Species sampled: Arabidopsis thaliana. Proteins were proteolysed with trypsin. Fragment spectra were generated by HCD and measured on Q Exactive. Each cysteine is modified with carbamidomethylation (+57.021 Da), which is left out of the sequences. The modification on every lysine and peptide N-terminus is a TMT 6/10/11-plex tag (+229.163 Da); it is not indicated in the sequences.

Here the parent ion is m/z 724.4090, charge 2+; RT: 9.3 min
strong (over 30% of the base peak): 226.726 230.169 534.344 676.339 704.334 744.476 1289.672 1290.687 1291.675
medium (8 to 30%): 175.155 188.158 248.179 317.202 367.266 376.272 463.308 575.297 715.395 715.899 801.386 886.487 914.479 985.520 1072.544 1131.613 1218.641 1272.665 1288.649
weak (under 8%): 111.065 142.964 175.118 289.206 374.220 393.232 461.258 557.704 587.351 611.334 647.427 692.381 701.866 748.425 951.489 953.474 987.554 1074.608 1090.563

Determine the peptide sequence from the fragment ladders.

Precursor record: m/z 724.4090 | charge 2+ | neutral mass 1446.803 Da.

Reading from the C-terminal end, the y series starts at water plus a proton (19.018):
y1 376.272: +357.254 = K(+229.16)
y2 463.308: +87.036 = S
y3 534.344: +71.036 = A
y4 647.427: +113.083 = L/I
y5 744.476: +97.049 = P
y7 987.554: +243.078 = a gap that could be D + Q, or E + N
y9 1131.613: +144.059 = a gap that could be G + S
From the last y ion to the whole peptide (MH+): 316.20 = S with the terminal +229.16

b series (read from the N-terminus; start 1.007, a proton):
b1 317.202: +316.195 = S with the terminal +229.16
b2 374.220: +57.018 = G
b3 461.258: +87.038 = S
b4 575.297: +114.039 = N
b5 704.334: +129.037 = E
b6 801.386: +97.052 = P
b7 914.479: +113.093 = L/I
b8 985.520: +71.041 = A
b9 1072.544: +87.024 = S
End of the b ladder to MH+ - H2O: 357.26 = K(+229.16)

The matching peptide is SGSNEPIASK; 1446.808 Da is its calculated mass. Caveat: nothing in these steps tells L from I.

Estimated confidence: almost certain, 99%
Identified fragments: y1 (376.27); y2 (463.31); y3 (534.34); y4 (647.43); y5 (744.48); y7 (987.55); y8 (1074.61); y9 (1131.61); b1 (317.20); b2 (374.22); b3 (461.26); b4 (575.30); b5 (704.33); b6 (801.39); b7 (914.48); b8 (985.52); b9 (1072.54); a1 (289.21); a5 (676.34); a7 (886.49); prec-H2O++ (715.40); prec-NH3++ (715.90); intact tag (230.17)